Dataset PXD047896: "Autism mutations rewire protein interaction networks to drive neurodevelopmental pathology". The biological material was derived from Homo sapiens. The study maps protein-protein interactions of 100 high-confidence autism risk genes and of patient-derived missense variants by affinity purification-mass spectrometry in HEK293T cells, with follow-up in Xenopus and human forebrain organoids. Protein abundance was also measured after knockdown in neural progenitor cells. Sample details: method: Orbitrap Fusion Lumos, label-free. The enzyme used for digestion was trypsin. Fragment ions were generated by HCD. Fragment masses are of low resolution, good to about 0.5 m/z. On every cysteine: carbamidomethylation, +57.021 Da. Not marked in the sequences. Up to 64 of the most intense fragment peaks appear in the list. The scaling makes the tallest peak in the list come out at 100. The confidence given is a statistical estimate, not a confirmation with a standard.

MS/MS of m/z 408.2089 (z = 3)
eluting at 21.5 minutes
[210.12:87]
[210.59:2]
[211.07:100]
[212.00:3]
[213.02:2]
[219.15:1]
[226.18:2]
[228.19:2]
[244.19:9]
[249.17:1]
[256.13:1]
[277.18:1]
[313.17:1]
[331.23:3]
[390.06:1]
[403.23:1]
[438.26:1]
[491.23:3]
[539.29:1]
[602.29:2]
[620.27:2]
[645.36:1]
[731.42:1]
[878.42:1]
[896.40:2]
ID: VKVFEECSPK
Certainty: 0.99
Lower-ranked matches: none found
Molecular formula: C54H87N13O17S
Calculated monoisotopic mass: 1221.6064 Da
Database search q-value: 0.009
Source protein: Protein FAM117B (FAM117B, Q6P1L5)
Taxon: Homo sapiens
Stretches of unproven order: V1-K2, F4-E5, P9-K10
Fragment annotation:
  211.07 b2-NH3+
  210.12 b2-H2O+
  244.19 y2+
  331.23 y3+
  491.23 y4+
  226.18 y2-H2O+
  620.27 y5+
  896.40 y7+
  228.19 b2+